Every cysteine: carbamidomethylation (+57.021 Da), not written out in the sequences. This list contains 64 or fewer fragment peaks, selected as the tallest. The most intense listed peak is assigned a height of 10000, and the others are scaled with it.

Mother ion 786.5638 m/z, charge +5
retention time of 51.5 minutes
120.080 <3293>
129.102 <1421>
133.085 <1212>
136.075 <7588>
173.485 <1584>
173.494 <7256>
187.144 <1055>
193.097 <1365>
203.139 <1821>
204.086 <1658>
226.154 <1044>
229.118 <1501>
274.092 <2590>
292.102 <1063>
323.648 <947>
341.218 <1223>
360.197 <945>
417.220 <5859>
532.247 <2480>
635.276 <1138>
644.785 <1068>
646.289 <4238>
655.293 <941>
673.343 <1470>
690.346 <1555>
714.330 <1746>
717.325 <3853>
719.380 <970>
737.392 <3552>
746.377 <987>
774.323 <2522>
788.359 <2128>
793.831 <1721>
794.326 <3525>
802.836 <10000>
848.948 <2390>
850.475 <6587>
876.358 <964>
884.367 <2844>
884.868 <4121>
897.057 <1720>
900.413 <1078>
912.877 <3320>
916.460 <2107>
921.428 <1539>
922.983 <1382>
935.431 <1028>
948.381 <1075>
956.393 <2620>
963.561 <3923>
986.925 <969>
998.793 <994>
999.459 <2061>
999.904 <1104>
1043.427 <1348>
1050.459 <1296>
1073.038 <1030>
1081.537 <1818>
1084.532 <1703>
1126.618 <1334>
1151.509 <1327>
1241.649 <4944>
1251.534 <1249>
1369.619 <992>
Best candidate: TIAHNSLLIYDPKETFSSSGYGGSDHTDFAANDGGQR (confidence 90%)
Chemical formula: C169H250N48O61; Matched intensity: 69%; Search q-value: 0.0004; Stretches of unproven order: T1-L7, P12-T15, G23-D25, G35-R37
What each peak is: y16++ (802.836) | imm. Y (136.075) | b8+ (850.475) | y4+ (417.220) | b11+ (1241.649) | y6+ (646.289) | y17++ isotope (884.868) | b9+ (963.561) | y7+ (717.325) | b7+ (737.392) | y16-NH3++ (794.326) | y18++ (912.877) | imm. F (120.080) | y17++ (884.367) | y19++ (956.393) | y15++ (774.323) | y5+ (532.247) | b15++ (848.948) | y8+ (788.359) | b20++ (1081.537) | y16-H2O++ (793.831) | internal PKETFS (690.346) | b18+++ (673.343) | y21++ (1043.427) | b10+ (1126.618) | y11+ (1151.509) | y10+ (1050.459) | y20++ (999.904) | y12++ (644.785) | a2+ (187.144) | internal PK (226.154) | y9+ (935.431) | b28+++ (998.793) | b7-H2O+ (719.380) | y6++ (323.648) | y3+ (360.197)

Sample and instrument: Proteolysis was carried out with trypsin. The peptide ions were fragmented by HCD; the mass spectrometer was Orbitrap Fusion.